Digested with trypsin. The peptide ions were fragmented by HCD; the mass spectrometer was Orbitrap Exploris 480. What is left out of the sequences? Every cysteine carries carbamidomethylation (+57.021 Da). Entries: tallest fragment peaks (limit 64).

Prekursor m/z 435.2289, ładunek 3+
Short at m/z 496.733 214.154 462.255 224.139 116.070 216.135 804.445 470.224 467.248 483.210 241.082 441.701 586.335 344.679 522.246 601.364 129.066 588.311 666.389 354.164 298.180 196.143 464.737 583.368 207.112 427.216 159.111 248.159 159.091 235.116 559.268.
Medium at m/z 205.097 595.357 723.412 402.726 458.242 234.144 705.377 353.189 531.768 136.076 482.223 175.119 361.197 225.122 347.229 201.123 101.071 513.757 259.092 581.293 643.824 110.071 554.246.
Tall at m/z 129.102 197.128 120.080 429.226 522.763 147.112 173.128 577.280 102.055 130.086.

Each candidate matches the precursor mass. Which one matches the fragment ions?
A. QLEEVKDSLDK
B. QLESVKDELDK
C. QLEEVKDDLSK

C = QLEEVKDDLSK.

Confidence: near certain, 99%
Ions assigned:
y(1) 147.112
y(2) 234.144
y(3) 347.229
y(4) 462.255
y(5) 577.280
y(6) 705.377
y(6)^2+ 353.189
y(7) 804.445
y(7)^2+ 402.726
y(8)^2+ 467.248
y(9)^2+ 531.768
y(10)^2+ 588.311
y(1)-H2O 129.102
y(1)-NH3 130.086
y(2)-H2O 216.135
y(5)-H2O 559.268
y(6)-NH3^2+ 344.679
y(8)-H2O^2+ 458.242
y(9)-H2O^2+ 522.763
b(2)-H2O 224.139
b(2)-NH3 225.122
b(3)-NH3 354.164
b(4)-H2O 482.223
b(4)-NH3 483.210
b(5)-H2O 581.293
b(8)-H2O^2+ 470.224
a(1) 101.071
a(2) 214.154
prec-H2O^3+ 429.226
LS-CO internal 173.128
LS internal 201.123
EE-H2O internal 241.082
EE internal 259.092
imm(E) 102.055